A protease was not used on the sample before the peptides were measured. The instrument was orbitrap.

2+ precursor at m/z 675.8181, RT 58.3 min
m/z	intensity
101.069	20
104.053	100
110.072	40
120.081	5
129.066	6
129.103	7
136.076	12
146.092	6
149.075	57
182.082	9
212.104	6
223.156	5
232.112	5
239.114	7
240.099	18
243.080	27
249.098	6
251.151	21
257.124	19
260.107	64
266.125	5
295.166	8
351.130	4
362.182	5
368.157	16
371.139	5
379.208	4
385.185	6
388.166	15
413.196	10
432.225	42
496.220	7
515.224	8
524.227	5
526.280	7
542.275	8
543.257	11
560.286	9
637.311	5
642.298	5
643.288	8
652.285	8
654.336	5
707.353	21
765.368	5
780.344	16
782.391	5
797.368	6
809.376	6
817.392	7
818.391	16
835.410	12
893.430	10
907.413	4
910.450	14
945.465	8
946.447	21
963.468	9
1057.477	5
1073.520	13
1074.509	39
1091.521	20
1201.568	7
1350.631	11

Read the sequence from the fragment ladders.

The precursor is at m/z 675.8181, its charge is 2+, and its neutral mass is 1349.622 Da.

y series, reading in from the C-terminus, initial value water plus a proton (19.018):
y1 182.082: +163.064 = Y
y2 295.166: +113.084 = L/I
y3 432.225: +137.059 = H
y4 560.286: +128.061 = Q
y5 707.353: +147.067 = F
y6 835.410: +128.057 = Q
y7 963.468: +128.058 = Q
y8 1091.521: +128.053 = Q
Delta (MH+ - last y): 259.11 = a gap, perhaps C + R, or M + Q

b-ion series, N-terminus onward, starting at 1.007 (a proton):
b2 260.107: +259.100 = a gap, perhaps C + R, or M + Q
b3 388.166: +128.059 = Q

From these steps alone: [259.100 Da]QQQFQHLY. Read L as L or I.

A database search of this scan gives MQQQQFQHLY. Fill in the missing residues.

259.100 Da is MQ, whose residues add up to 259.099.
Peptide mass: 1349.619 Da (calculated).

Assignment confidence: near certain, 99%
What each peak is: 182.08 y(1); 295.17 y(2); 432.23 y(3); 560.29 y(4); 707.35 y(5); 835.41 y(6); 963.47 y(7); 1091.52 y(8); 260.11 b(2); 388.17 b(3); 542.28 y(4)-H2O; 543.26 y(4)-NH3; 818.39 y(6)-NH3; 946.45 y(7)-NH3; 1074.51 y(8)-NH3; 243.08 b(2)-NH3; 371.14 b(3)-NH3; 232.11 a(2); 1350.63 precursor; 223.16 internal-HL-CO; 251.15 internal-HL; 257.12 internal-QQ; 266.13 internal-QH; 379.21 internal-QHL; 385.19 internal-QQQ; 413.20 internal-FQH; 526.28 internal-FQHL; 104.05 imm M; 110.07 imm H; 120.08 imm F; 136.08 imm Y